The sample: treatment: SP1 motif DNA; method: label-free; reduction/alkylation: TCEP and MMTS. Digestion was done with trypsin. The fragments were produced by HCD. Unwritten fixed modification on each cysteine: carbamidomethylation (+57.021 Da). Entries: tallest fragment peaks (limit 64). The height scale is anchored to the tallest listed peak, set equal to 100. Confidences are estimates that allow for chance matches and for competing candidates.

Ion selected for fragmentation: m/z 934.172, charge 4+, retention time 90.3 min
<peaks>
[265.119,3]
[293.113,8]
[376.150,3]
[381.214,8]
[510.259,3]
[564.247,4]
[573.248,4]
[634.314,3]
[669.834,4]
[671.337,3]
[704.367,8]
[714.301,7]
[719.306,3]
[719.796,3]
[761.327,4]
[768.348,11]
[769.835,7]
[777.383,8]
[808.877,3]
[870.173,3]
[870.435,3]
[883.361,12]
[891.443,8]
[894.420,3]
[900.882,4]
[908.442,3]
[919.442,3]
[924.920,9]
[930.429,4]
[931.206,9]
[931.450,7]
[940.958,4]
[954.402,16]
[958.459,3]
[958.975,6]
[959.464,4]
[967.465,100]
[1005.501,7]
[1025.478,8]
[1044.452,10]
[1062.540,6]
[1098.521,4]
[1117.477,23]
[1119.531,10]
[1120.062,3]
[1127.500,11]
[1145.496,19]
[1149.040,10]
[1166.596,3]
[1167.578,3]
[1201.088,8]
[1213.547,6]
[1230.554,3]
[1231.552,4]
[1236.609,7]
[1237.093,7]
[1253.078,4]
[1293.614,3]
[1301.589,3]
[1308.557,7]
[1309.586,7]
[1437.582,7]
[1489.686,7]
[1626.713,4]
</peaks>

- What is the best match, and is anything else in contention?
  LGENEKDEETYETFDPPLHSTAIYADEEEFSK (prob. 99%)

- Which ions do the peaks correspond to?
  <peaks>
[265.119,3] [internal-TY]
[293.113,8] [internal-YE]
[376.150,3] [unassigned]
[381.214,8] [y3]
[510.259,3] [y4]
[564.247,4] [b10-H2O++]
[573.248,4] [b10++]
[634.314,3] [unassigned]
[669.834,4] [unassigned]
[671.337,3] [b6]
[704.367,8] [unassigned]
[714.301,7] [unassigned]
[719.306,3] [b12++]
[719.796,3] [unassigned]
[761.327,4] [b13-NH3++]
[768.348,11] [y6]
[769.835,7] [b13++]
[777.383,8] [unassigned]
[808.877,3] [unassigned]
[870.173,3] [unassigned]
[870.435,3] [unassigned]
[883.361,12] [y7]
[891.443,8] [unassigned]
[894.420,3] [unassigned]
[900.882,4] [b15++]
[908.442,3] [unassigned]
[919.442,3] [unassigned]
[924.920,9] [unassigned]
[930.429,4] [unassigned]
[931.206,9] [unassigned]
[931.450,7] [unassigned]
[940.958,4] [unassigned]
[954.402,16] [y8]
[958.459,3] [y17-H2O++]
[958.975,6] [unassigned]
[959.464,4] [unassigned]
[967.465,100] [y17++]
[1005.501,7] [unassigned]
[1025.478,8] [unassigned]
[1044.452,10] [b9]
[1062.540,6] [unassigned]
[1098.521,4] [y19++]
[1117.477,23] [y9]
[1119.531,10] [unassigned]
[1120.062,3] [unassigned]
[1127.500,11] [b10-H2O]
[1145.496,19] [b10]
[1149.040,10] [y20++]
[1166.596,3] [unassigned]
[1167.578,3] [unassigned]
[1201.088,8] [unassigned]
[1213.547,6] [y21++]
[1230.554,3] [y10]
[1231.552,4] [y10 M+1]
[1236.609,7] [unassigned]
[1237.093,7] [unassigned]
[1253.078,4] [unassigned]
[1293.614,3] [unassigned]
[1301.589,3] [y11]
[1308.557,7] [b11]
[1309.586,7] [unassigned]
[1437.582,7] [b12]
[1489.686,7] [y13]
[1626.713,4] [y14]
</peaks>

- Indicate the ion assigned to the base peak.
  m/z 967.465, ion y17++, the last 17 residues (PPLHSTAIYADEEEFSK), charge 2+.

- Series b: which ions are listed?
  b6, b9, b10, b11, b12, b13 and b15.

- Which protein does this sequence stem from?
  Centromere protein U (CENPU, Q71F23), residues 58 to 89.